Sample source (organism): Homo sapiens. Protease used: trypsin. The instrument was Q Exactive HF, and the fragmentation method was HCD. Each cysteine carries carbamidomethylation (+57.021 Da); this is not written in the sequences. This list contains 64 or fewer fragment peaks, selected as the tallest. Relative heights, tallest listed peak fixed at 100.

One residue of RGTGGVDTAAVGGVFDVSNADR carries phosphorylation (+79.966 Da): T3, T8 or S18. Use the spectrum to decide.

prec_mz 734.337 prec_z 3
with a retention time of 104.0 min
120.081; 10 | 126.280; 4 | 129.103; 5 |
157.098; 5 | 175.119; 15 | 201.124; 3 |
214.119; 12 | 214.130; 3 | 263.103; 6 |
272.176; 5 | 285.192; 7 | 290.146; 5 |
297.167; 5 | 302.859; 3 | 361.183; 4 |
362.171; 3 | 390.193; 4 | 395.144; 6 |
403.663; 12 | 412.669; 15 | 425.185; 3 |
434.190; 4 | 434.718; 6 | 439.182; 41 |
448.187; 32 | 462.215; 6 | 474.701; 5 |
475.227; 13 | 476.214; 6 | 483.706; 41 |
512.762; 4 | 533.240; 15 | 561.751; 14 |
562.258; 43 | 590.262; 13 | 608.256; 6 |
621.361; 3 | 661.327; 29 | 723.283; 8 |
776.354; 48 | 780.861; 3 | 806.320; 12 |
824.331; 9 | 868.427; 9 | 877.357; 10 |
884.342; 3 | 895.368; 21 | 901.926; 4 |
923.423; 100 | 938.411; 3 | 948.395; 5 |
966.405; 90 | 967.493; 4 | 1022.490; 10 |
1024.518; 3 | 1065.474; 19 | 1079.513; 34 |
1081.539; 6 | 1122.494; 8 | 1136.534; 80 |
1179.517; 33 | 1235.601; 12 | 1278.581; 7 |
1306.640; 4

Localization to T3 is in line with b3 at 395.144, b6 at 608.256 and b7 at 723.283; localization to T8 is not. Fits T3, not S18: y8 at 923.423, b10 at 966.405 and y11 at 1136.534. The modification sits at T3, so the peptide is RGT(+79.97)GGVDTAAVGGVFDVSNADR.

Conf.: firm, 99%
Ions assigned: y8 at 923.423, b10 at 966.405, y11 at 1136.534, y7 at 776.354, y5 at 562.258, b9-H2O^2 at 439.182, b10^2 at 483.706, y10 at 1079.513, b13 at 1179.517, b9^2 at 448.187, y6 at 661.327, b9 at 895.368, b11 at 1065.474, b8^2 at 412.669, b11^2 at 533.240, y1 at 175.119, b12^2 at 561.751, b13^2 at 590.262, y4 at 475.227, b8-H2O at 806.320, y12 at 1235.601, b8-H2O^2 at 403.663, internal GGV at 214.119, b9-H2O at 877.357, immonium F at 120.081, y9 at 1022.490, b8 at 824.331, b10-H3PO4 at 868.427, b7 at 723.283, b12 at 1122.494, b14 at 1278.581, y8^2 at 462.215, b3 at 395.144, b13-H3PO4 at 1081.539, b6 at 608.256, internal FD at 263.103, b10-H3PO4^2 at 434.718, internal GV-CO at 129.103, internal GV at 157.098, b10-H2O^2 at 474.701, b10-H2O at 948.395, b3-H3PO4 at 297.167, y2 at 290.146, y3 at 361.183, b11-H3PO4 at 967.493, y13 at 1306.640, b12-H3PO4^2 at 512.762, b2 at 214.130, b12-H3PO4 at 1024.518, a10 at 938.411, internal VFD at 362.171